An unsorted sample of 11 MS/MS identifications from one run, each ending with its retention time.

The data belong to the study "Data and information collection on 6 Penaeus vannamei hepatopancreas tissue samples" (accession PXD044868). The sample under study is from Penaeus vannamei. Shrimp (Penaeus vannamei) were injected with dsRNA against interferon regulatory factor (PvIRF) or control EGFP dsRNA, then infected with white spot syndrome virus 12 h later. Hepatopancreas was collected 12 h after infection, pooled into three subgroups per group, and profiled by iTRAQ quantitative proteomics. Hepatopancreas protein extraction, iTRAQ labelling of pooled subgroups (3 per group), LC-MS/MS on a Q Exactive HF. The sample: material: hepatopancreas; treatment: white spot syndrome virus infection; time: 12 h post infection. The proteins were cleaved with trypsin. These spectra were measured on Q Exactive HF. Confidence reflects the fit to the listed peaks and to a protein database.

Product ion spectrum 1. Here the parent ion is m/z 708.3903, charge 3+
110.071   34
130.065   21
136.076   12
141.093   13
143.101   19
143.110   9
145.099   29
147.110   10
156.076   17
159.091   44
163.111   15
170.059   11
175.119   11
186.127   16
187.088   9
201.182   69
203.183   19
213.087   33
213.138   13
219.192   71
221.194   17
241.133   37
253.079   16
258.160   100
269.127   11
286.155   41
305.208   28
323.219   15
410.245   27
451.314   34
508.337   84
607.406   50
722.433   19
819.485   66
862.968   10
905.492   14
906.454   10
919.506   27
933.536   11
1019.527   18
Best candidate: WVLDDK(itraq8)ENPDVGK(itraq8), 0.99
Fragment assignments:
a2	258.160
y2	508.337
y5	819.485
y3	607.406
imm W	159.091
b2	286.155
y1	451.314
internal PD	213.087
y5++	410.245
y11++	919.506
y4	722.433
y6	933.536
y10++	862.968
Recorded at 34.3 min

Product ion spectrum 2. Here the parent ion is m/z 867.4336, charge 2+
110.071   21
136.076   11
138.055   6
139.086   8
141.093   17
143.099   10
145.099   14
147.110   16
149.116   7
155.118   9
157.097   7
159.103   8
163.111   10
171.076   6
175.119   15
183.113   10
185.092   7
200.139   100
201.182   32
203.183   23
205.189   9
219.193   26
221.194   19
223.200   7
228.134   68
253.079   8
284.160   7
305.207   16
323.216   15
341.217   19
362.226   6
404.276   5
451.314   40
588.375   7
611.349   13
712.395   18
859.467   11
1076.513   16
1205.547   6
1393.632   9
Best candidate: NIISTEGC(cam)FTC(cam)K(itraq8), 0.99
Fragment assignments:
a2	200.139
b2	228.134
y1	451.314
b3	341.217
y3	712.395
y6	1076.513
y2	611.349
y4	859.467
y9	1393.632
y7	1205.547
Recorded at 35.7 min

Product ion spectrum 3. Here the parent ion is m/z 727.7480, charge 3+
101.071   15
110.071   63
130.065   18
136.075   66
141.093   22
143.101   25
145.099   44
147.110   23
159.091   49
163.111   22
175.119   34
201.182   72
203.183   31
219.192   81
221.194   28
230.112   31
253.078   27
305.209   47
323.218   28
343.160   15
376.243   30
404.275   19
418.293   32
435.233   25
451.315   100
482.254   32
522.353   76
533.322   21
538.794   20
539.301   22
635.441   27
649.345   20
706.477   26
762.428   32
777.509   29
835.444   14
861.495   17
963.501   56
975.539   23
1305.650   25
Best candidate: (itraq8)-LDTSNQIGGDVAAIAK(itraq8), 0.99
Fragment assignments:
y1	451.315
y2	522.353
b6	963.501
whole tag	305.209
b1	418.293
y5	777.509
y3	635.441
y4	706.477
b10	1305.650
b2	533.322
internal IGGD	343.160
imm Q	101.071
b5	835.444
Recorded at 42.6 min

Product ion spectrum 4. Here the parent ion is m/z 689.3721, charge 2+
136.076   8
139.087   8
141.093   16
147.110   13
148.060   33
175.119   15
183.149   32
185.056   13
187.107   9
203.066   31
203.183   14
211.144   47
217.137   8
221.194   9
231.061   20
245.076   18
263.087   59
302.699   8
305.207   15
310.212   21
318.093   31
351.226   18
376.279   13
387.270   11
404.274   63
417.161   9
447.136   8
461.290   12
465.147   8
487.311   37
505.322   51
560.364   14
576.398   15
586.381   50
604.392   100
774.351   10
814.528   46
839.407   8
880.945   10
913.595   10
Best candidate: (itraq8)-VTVPIVSDDE, 0.99
Fragment assignments:
b3	604.392
b1	404.274
y2	263.087
b2	505.322
b3-H2O	586.381
internal PI	211.144
b5	814.528
b2-H2O	487.311
y1	148.060
internal PI-CO	183.149
internal SDD	318.093
internal SD	203.066
internal VPI	310.212
internal DD	231.061
y2-H2O	245.076
a3	576.398
internal SD-H2O	185.056
a1	376.279
y7	774.351
b6	913.595
internal VS	187.107
internal VSDD	417.161
y4	465.147
y4-H2O	447.136
Recorded at 42.4 min

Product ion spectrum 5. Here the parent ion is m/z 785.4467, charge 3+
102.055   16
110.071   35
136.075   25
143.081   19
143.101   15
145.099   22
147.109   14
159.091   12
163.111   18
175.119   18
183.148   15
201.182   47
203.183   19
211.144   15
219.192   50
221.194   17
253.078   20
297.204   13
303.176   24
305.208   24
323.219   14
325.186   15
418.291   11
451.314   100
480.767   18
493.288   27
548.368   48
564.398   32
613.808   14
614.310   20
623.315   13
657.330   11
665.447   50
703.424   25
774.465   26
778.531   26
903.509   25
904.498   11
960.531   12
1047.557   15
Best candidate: (itraq8)-STPLAEGSSEEALLTIK(itraq8), 0.99
Fragment assignments:
y1	451.314
y3	665.447
y2	564.398
b2	493.288
b5	774.465
y4	778.531
b6	903.509
b4	703.424
imm E	102.055
b8	1047.557
b7	960.531
Recorded at 46.1 min

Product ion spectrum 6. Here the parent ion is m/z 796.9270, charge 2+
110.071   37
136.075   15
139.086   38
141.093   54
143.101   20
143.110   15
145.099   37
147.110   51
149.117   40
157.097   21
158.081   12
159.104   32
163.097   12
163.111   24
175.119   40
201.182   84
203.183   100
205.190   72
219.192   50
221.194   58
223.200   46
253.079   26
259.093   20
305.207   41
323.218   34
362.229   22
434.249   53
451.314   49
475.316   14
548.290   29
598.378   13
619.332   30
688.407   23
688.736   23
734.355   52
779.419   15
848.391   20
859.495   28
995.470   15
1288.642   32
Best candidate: (itraq8)-ENAN(deam)NFFK(itraq8), 0.99
Fragment assignments:
b1	434.249
b4	734.355
y1	451.314
whole tag	305.207
b3	619.332
b2	548.290
y4	859.495
b5	848.391
b6	995.470
y2	598.378
Recorded at 33.5 min

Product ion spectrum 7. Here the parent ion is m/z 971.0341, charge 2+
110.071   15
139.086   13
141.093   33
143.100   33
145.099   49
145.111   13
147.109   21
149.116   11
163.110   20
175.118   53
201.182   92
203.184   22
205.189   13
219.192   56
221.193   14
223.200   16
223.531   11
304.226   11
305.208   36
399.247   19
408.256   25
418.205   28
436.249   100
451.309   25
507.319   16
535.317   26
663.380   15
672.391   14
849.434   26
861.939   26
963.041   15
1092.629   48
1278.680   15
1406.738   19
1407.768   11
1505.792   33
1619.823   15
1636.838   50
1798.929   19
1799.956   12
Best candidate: (itraq8)-MVQADK(itraq8)LENER, 0.99
Fragment assignments:
b1	436.249
y1	175.118
y6	1092.629
whole tag	305.208
y10	1505.792
y3	418.205
b5	849.434
b2	535.317
a1	408.256
y9	1406.738
a2	507.319
y8	1278.680
b3	663.380
Recorded at 29.6 min

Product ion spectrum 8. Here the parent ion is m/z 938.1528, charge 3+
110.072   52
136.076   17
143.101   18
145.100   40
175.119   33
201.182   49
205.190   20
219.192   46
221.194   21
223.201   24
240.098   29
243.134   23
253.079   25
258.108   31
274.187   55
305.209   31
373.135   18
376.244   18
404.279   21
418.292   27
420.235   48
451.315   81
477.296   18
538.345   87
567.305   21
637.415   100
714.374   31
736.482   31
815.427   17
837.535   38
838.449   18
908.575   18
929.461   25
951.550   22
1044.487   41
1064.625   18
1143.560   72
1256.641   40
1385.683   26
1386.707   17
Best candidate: (itraq8)-DFFTNN(deam)VLEQEDFATVVSK(itraq8), 0.95
Fragment assignments:
y3	637.415
y2	538.345
y1	451.315
b7	1143.560
b1	420.235
b6	1044.487
b8	1256.641
y5	837.535
b3	714.374
whole tag	305.209
internal EQ	258.108
y4	736.482
internal EQ-H2O	240.098
b9	1385.683
b5	929.461
internal LE	243.134
b2	567.305
internal QED	373.135
y6	908.575
b4	815.427
Recorded at 53.9 min

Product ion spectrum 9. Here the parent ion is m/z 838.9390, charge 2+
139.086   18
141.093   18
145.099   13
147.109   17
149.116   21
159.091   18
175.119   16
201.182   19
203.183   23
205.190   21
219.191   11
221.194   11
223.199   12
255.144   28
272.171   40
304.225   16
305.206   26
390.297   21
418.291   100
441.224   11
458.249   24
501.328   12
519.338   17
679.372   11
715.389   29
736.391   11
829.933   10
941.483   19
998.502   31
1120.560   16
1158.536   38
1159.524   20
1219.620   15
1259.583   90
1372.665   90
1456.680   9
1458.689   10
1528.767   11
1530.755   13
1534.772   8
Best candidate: (itraq8)-LTC(cam)GPESAVWPR, 0.99
Fragment assignments:
b1	418.291
y11	1259.583
y2	272.171
y10	1158.536
y9	998.502
y6	715.389
y2-NH3	255.144
y3	458.249
a1	390.297
y8	941.483
imm W	159.091
b2	519.338
y1	175.119
b8	1120.560
b9	1219.620
b2-H2O	501.328
b3	679.372
y3-NH3	441.224
b4	736.391
parent-H2O++	829.933
Recorded at 41.6 min

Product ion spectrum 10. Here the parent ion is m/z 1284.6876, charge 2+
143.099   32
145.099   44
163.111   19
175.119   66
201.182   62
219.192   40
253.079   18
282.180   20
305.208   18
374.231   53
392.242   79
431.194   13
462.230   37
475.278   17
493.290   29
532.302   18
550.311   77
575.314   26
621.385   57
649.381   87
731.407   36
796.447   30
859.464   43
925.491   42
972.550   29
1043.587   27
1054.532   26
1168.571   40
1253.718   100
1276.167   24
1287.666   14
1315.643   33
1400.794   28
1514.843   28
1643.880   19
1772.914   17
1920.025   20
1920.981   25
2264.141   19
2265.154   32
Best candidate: (itraq8)-STGVFEENFPLAIQGVISAER, 0.99
Fragment assignments:
y12	1253.718
b4	649.381
b1	392.242
b3	550.311
y1	175.119
a4	621.385
y8	859.464
b6	925.491
b8	1168.571
y4	462.230
y7	731.407
b9	1315.643
b5	796.447
b2	493.290
y9	972.550
y14	1514.843
y13	1400.794
y10	1043.587
y5	575.314
b7	1054.532
parent-NH3++	1276.167
internal PLA	282.180
y15	1643.880
b3-H2O	532.302
b2-H2O	475.278
y16	1772.914
Recorded at 55.5 min

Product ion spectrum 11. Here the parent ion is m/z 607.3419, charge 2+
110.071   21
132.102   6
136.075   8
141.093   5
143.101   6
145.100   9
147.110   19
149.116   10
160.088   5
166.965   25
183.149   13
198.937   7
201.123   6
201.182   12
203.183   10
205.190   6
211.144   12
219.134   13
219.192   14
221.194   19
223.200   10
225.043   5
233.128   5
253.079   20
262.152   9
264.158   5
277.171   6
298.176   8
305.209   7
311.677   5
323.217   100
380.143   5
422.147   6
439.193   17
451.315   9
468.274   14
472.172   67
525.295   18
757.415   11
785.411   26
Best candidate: (itraq8)-YGPYPLSL, 0.99
Fragment assignments:
b4	785.411
b2	525.295
b1	468.274
y2	219.134
a4	757.415
imm Y	136.075
y1	132.102
y2-H2O	201.123
Recorded at 52.8 min